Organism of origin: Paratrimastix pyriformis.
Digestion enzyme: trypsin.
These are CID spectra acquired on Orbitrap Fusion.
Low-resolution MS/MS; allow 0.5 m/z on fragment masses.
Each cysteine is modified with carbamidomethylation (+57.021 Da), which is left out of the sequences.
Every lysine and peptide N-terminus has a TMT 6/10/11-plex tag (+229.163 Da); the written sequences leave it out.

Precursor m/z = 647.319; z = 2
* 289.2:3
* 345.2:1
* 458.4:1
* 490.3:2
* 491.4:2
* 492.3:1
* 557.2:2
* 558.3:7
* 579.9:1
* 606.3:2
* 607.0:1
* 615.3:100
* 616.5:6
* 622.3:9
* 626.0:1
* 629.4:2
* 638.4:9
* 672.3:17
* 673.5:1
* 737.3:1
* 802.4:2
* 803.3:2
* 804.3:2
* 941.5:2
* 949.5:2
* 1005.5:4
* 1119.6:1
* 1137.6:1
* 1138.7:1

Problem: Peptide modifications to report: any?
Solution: Yes. To report: oxidation on M5.

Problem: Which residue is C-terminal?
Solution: Residue: arginine (R).

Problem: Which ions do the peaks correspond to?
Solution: 672.3: b4; 638.4: prec-H2O^2; 622.3: y5; 1005.5: b7; 289.2: y2

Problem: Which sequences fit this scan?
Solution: DLVDM[Oxidation]GENR
Match confidence: 99%